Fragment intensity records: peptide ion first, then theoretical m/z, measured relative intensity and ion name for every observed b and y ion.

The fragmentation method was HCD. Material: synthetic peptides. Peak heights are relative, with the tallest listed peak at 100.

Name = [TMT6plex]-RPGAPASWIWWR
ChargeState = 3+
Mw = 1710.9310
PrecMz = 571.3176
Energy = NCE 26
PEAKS
175.119 (94) y1
193.639 (15) b1++
270.676 (15) b3++
306.195 (47) b4++
330.684 (5) y4++
354.721 (20) b5++
361.198 (21) y2
386.271 (10) b1
390.240 (23) b6++
423.724 (3) y5++
433.756 (37) b7++
526.796 (100) b8++
547.278 (75) y3
551.285 (28) y8++

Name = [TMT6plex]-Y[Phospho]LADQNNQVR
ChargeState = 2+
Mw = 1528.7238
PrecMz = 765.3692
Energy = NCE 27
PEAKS
175.119 (28) y1
274.187 (6) y2
402.246 (4) y3
473.200 (16) b1
516.289 (5) y4
586.284 (9) b2
630.332 (7) y5
657.321 (10) b3
758.390 (96) y6
772.348 (100) b4
873.417 (7) y7
900.407 (6) b5
944.454 (6) y8
1014.450 (5) b6
1057.538 (8) y9
1128.492 (3) b7
1256.551 (6) b8
1355.619 (11) b9

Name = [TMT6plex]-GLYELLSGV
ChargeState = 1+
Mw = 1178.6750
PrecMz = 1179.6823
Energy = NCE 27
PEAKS
287.192 (3) b1
400.276 (14) b2
488.308 (1) y5
563.339 (19) b3
692.382 (55) b4
805.466 (72) b5
918.550 (100) b6
1005.582 (54) b7
1062.603 (17) b8

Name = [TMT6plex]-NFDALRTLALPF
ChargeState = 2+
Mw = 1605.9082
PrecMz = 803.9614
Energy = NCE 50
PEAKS
166.086 (4) y1
263.139 (53) y2
344.213 (44) b1
473.769 (6) b6++
491.282 (16) b2
524.293 (3) b7++
606.308 (100) b3
677.346 (49) b4
790.430 (15) b5
946.531 (1) b6
1001.614 (3) y9
1047.578 (2) b7
1160.662 (2) b8

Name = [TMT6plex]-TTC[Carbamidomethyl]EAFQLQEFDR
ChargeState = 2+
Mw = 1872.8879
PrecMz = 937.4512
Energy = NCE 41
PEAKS
175.119 (100) y1
290.146 (7) y2
331.218 (30) b1
432.266 (17) b2
437.214 (25) y3
566.257 (10) y4
592.296 (19) b3
694.315 (10) y5
721.339 (63) b4
792.376 (71) b5
807.400 (10) y6
935.458 (6) y7
939.444 (29) b6
1067.503 (22) b7
1082.526 (8) y8
1153.564 (16) y9
1180.587 (4) b8
1282.606 (4) y10
1308.646 (1) b9
1442.637 (4) y11
1543.685 (5) y12

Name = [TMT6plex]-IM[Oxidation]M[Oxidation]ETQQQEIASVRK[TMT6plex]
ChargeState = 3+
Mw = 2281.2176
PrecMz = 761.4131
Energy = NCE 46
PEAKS
316.226 (7) y3++
343.254 (100) b1
376.276 (98) y1
451.803 (23) y6++
490.290 (23) b2
516.324 (7) y7++
532.377 (8) y2
580.353 (5) y8++
631.445 (9) y3
644.383 (9) y9++
708.412 (22) y10++
718.477 (19) y4
758.936 (10) y11++
766.368 (6) b4
789.514 (32) y5
823.457 (5) y12++
902.598 (28) y6
1031.641 (29) y7
1159.700 (30) y8
1287.758 (16) y9
1415.817 (9) y10
1516.865 (8) y11

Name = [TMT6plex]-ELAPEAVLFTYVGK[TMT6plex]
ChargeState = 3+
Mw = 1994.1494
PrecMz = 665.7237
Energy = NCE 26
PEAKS
376.276 (15) y1
433.297 (100) y2
532.366 (75) y3
543.334 (3) b3
695.429 (36) y4
769.429 (6) b5
796.477 (32) y5
840.466 (28) b6
939.535 (47) b7
943.545 (18) y6
1052.619 (22) b8
1056.629 (6) y7
1199.687 (2) b9

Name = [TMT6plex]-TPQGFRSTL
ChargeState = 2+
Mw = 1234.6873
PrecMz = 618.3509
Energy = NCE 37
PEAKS
132.102 (4) y1
233.150 (11) y2
320.182 (2) y3
331.218 (100) b1
453.246 (5) y8++
458.764 (26) b6++
476.283 (3) y4
502.280 (6) b7++
552.804 (12) b8++
556.329 (21) b3
613.351 (27) b4
623.351 (2) y5
680.373 (9) y6
760.419 (11) b5
808.431 (6) y7
905.484 (73) y8

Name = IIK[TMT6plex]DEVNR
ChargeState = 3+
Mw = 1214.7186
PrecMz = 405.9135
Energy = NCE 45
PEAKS
175.119 (100) y1
289.162 (14) y2
388.230 (34) y3
495.283 (5) y6++
517.273 (39) y4
551.825 (3) y7++
632.300 (12) y5

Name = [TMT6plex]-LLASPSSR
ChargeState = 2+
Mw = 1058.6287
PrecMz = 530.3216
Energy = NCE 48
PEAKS
175.119 (100) y1
262.151 (17) y2
343.254 (100) b1
349.183 (3) y3
446.236 (27) y4
456.338 (67) b2
527.375 (64) b3
533.268 (11) y5
604.305 (15) y6
614.407 (43) b4
717.389 (19) y7
798.492 (2) b6

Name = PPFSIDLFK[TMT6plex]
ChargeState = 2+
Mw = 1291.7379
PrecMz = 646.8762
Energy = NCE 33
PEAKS
195.113 (11) b2
342.181 (23) b3
376.276 (67) y1
429.213 (29) b4
523.344 (89) y2
542.297 (16) b5
598.350 (65) y8++
636.428 (81) y3
657.324 (40) b6
751.455 (100) y4
770.408 (6) b7
864.539 (27) y5
951.571 (49) y6
1098.640 (30) y7
1195.692 (13) y8